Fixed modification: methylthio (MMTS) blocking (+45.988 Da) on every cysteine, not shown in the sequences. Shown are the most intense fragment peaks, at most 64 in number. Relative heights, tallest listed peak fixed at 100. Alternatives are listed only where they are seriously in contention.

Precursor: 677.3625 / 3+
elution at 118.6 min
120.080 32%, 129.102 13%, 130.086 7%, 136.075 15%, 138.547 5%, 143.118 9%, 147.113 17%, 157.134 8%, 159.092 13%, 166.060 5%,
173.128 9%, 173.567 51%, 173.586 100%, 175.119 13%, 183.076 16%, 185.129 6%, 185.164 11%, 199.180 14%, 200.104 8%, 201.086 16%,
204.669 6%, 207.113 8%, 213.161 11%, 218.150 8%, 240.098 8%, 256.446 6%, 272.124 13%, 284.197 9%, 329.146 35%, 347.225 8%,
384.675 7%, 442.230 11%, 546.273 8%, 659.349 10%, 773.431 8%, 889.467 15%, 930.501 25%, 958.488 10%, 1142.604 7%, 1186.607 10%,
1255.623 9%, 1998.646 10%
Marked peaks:
* 120.080 = imm(F)
* 129.102 = y1-H2O+
* 130.086 = y1-NH3+
* 147.113 = y1+
* 159.092 = imm(W)
* 183.076 = b2-H2O+
* 200.104 = internal-AAG
* 201.086 = b2+
* 218.150 = y2+
* 272.124 = b3+
* 284.197 = internal-GIL
* 329.146 = b4+
* 442.230 = b5+
* 773.431 = b8+
* 930.501 = y8+
* 1186.607 = y10+
Peptide candidates:
- [Acetyl]-SAAGILAFAQQGWEQVLAK (confident)
Formula: C93H144N24O27; Theoretical neutral mass: 2029.0633 Da; Mass error: +1.2 ppm; Bond coverage: 9 of 18; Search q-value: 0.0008; From protein: Sec1 family domain-containing protein 2 (Scfd2, Q8BTY8); Location: 2-20; Protein's organism: Mus musculus

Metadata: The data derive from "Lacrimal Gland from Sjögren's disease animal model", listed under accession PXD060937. Taxonomy: Mus musculus. Recorded for this sample: material: lacrimal gland; strain: NOR/LtJ (NOD-derived); health: Sjögren's disease model (dry eye); time: 38 weeks of age; extract: urea lysate, S-Trap tryptic digest. The proteins had been digested by trypsin. Instrument = Orbitrap Fusion ETD; fragmentation = HCD.